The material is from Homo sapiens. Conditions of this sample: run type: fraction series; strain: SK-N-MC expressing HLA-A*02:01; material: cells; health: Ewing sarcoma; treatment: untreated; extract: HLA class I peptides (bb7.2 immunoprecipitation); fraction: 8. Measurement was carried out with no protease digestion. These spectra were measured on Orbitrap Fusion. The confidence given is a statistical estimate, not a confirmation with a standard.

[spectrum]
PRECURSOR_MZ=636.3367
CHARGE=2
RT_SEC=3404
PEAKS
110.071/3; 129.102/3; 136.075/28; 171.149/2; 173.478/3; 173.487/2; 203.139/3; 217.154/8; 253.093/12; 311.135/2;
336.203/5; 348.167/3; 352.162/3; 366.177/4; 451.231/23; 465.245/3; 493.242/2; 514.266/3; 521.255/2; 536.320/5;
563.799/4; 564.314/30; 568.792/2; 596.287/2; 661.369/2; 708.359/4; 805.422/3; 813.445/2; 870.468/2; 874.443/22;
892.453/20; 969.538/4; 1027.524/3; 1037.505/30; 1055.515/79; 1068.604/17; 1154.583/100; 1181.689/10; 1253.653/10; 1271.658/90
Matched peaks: b(11) (1154.583), p (1271.658), b(10) (1055.515), b(5) (564.314), b(10)-H2O (1037.505), imm Y (136.075), b(4) (451.231), b(9)-H2O (874.443), b(9) (892.453), HD internal (253.093), y(2) (217.154), a(5) (536.320), b(3) (336.203), y(7) (708.359), HDI internal (366.177), VHDI internal (465.245), imm H (110.071), b(8) (805.422), VHD internal (352.162), a(10) (1027.524), b(6) (661.369), a(2) (171.149), b(11)-H2O²⁺ (568.792)
Hits:
  VVHDIPSGSYVV | 99%
Modified residues: none | Molecular formula: C58H90N14O18 | Calculated monoisotopic mass: 1270.6558 Da | Share of listed intensity explained: 87% | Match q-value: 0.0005 | Protein match: Endoplasmic reticulum membrane protein complex subunit 7 (EMC7, Q9NPA0) | Protein positions: 85-96 | Protein's organism: Homo sapiens | Neutral mass: 1270.659 Da